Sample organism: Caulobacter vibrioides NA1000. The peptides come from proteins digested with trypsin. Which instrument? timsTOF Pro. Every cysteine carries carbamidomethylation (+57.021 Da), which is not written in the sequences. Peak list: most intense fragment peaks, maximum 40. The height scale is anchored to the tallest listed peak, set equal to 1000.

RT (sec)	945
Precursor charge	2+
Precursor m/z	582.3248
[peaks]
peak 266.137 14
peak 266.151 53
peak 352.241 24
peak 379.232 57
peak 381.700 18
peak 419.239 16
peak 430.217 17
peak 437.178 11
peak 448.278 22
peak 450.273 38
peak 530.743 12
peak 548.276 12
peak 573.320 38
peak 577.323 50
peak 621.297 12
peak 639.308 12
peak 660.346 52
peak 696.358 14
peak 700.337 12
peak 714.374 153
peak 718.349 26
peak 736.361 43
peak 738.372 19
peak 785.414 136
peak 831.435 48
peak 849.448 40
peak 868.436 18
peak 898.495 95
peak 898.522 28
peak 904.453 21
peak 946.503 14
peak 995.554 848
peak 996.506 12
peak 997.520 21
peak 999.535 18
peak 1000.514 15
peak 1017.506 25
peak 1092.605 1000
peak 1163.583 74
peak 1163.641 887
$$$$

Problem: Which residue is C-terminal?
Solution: K, lysine.

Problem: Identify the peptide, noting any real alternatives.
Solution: APPIAHESTLK [confident]

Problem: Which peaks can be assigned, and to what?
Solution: [(448.278, "y4"), (577.323, "y5 +E"), (714.374, "y6 +H"), (785.414, "y7 +A"), (898.495, "y8 +I"), (995.554, "y9 +P"), (1092.605, "y10 +P"), (266.151, "b3 +APP"), (379.232, "b4 +I"), (450.273, "b5 +A"), (904.453, "b9"), (696.358, "y6-H2O"), (999.535, "b10-H2O"), (573.320, "p-H2O++"), (1163.641, "p"), (419.239, "int PIAH")]

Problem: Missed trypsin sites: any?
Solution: No.

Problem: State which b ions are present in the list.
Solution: b3, b4, b5 and b9.